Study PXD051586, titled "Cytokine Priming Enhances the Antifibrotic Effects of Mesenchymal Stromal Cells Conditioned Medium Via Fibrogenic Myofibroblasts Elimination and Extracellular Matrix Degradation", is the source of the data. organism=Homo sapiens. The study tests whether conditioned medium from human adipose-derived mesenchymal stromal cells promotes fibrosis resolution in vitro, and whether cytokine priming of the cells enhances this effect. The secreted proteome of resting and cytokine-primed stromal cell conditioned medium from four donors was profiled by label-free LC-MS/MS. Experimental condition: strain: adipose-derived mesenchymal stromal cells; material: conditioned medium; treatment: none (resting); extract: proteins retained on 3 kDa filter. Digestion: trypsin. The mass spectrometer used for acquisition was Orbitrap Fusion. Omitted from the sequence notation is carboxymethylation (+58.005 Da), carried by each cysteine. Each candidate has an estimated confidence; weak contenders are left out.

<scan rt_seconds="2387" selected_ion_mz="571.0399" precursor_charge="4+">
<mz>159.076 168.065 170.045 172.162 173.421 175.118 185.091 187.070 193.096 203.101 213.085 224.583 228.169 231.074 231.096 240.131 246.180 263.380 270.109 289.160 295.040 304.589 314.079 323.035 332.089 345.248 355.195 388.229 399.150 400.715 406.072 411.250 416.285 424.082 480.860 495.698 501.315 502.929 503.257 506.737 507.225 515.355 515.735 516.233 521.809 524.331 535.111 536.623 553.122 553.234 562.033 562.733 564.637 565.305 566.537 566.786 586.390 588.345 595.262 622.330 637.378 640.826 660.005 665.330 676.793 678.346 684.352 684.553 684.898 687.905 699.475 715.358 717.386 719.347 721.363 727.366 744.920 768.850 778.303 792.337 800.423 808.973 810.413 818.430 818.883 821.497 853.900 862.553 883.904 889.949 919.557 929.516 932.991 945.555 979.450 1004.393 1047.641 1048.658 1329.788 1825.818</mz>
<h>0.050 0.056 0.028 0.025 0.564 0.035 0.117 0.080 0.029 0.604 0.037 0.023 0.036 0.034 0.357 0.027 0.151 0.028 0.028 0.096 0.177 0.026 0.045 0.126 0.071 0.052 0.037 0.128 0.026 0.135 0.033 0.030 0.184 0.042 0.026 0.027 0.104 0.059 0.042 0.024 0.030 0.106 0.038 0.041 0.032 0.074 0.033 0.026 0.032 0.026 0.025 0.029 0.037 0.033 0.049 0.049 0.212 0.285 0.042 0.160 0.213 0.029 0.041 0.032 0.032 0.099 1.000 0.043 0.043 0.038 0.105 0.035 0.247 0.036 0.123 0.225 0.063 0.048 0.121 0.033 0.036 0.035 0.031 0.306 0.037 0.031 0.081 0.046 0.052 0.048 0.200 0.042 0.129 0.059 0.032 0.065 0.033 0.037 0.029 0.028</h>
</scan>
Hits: {"TEGESCKNTPEKGYLAVAVVK": "99%"}
Modified residues: only the fixed ones
Elemental formula: C98H161N25O35S
Precursor error: -0.1 ppm
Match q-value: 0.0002
From protein: Serotransferrin (TF, Q29443)
Neutral mass: 2280.130 Da
Order not fixed by the main ion series: G3-E4, S5-C6, G13-Y14, V20-K21
Annotated peaks: int. EG-28 159.08, int. EG 187.07, a2 203.10, b2-18 213.09, y2-18 228.17, b2 231.10, y2 246.18, b3-18 270.11, y3 345.25, int. PEK 355.20, b4-18 399.15, y4 416.29, b9-18(2+) 495.70, y5 515.36, y10(2+) 524.33, b10(2+) 553.23, prec-18(4+) 566.54, prec-17(4+) 566.79, y6 586.39, y17(3+) 622.33, y12(2+) 637.38, y19(3+) 684.35, y13(2+) 687.91, y7 699.48, y20(3+) 727.37, y14(2+) 744.92, y15(2+) 808.97, b16(2+) 883.90, y9 919.56, y17(2+) 932.99, y10 1047.64
Probable co-eluting peptide: CCTESLVNR (2+, m/z 570.74): y1 175.12, y2 289.16, b2 323.04, y3 388.23, b3 424.08, y4 501.32, b4 553.12, y5 588.35, y6 717.39, y7 818.43, y8 979.45